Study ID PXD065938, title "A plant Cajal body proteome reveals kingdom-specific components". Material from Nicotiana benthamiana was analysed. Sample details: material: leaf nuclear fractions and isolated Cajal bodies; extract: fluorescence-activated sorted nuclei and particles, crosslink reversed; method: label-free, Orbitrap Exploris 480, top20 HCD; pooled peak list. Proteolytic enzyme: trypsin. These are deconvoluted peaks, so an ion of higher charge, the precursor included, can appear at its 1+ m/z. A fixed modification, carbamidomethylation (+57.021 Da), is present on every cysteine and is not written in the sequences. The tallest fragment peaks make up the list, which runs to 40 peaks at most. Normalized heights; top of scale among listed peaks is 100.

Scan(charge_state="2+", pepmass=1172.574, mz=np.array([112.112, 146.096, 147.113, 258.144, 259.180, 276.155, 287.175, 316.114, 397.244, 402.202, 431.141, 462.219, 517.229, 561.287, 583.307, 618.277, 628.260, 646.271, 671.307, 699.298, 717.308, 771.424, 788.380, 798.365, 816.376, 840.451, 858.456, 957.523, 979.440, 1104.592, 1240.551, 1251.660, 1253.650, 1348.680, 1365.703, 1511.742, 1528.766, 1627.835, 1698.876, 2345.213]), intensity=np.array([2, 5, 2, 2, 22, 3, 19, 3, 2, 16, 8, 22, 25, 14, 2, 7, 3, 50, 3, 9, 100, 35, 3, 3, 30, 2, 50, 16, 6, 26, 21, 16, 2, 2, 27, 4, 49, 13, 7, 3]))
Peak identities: 147.113 [y1]; 276.155 [y2]; 462.219 [y4]; 561.287 [y5]; 771.424 [y7]; 858.456 [y8]; 957.523 [y9]; 1104.592 [y10]; 1251.660 [y11]; 1365.703 [y12]; 1528.766 [y13]; 1627.835 [y14]; 1698.876 [y15]; 287.175 [b2]; 402.202 [b3]; 517.229 [b4]; 646.271 [b5]; 717.308 [b6]; 816.376 [b7]; 979.440 [b8]; 1240.551 [b10]; 258.144 [y2-H2O]; 840.451 [y8-H2O]; 1348.680 [y12-NH3]; 1511.742 [y13-NH3]; 628.260 [b5-H2O]; 699.298 [b6-H2O]; 798.365 [b7-H2O]; 112.112 [a1]; 259.180 [a2]; 618.277 [a5]; 788.380 [a7]; 316.114 [internal DEA]; 397.244 [internal VSPI]; 431.141 [internal DDEA]
Ranked matches:
#1 (+26)-IFDDEAVYNFFVSPIVGEEK, fairly confident, 90%
PTMs: an acetaldehyde adduct on the N-terminus | Bonds covered: 16 of 19 | Source protein: ATP synthase delta chain, chloroplastic (LOC104229705, A0A1U7X2J7) | Protein positions: 96-115 | Precursor neutral mass: 2343.133 Da